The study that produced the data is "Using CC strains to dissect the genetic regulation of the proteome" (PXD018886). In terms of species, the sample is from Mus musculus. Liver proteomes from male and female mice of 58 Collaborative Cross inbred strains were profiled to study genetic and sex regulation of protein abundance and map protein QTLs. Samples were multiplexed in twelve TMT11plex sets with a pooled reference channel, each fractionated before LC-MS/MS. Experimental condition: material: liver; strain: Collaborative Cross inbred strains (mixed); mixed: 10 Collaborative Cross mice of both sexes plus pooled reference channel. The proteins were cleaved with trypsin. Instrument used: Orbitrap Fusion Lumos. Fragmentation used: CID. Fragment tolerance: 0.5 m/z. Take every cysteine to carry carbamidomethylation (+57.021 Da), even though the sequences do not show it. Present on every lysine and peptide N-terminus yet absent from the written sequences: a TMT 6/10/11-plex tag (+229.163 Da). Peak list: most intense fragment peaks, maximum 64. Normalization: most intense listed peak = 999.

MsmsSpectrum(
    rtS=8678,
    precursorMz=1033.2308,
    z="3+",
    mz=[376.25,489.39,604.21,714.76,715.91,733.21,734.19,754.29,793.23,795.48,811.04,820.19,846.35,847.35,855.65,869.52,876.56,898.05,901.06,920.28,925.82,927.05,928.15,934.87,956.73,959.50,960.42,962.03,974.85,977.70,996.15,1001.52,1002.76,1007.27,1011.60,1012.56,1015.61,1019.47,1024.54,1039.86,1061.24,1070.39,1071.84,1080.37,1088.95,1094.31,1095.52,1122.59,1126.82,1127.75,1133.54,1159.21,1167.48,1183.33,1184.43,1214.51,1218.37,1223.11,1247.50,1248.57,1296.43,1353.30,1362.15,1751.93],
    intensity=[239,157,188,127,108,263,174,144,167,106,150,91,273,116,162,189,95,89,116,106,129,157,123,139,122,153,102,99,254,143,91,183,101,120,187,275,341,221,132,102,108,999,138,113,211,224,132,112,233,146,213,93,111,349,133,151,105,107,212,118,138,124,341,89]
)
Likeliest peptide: GPTGVITTTMTDSFLTSQALLEDLK, very likely
Precursor error: +1.1 ppm
Share of listed intensity explained: 41%
Cleavages seen: 11 of 24
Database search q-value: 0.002
Order not shown by the fragments: G1-I6, T9-F14, S17-A19
Fragment annotation:
376.25: y1
489.39: y2
604.21: y3
733.21: y4
754.29: b6
811.04: b14-H2O 2+
820.19: b14 2+
846.35: y5
876.56: b15 2+
927.05: b16 2+
959.50: y6
960.42: y6 iso1
1061.24: b19-H2O 2+
1070.39: b19 2+
1071.84: y17 2+
1126.82: b20 2+
1183.33: b21 2+
1247.50: b22 2+
1362.15: b24 2+
1751.93: b15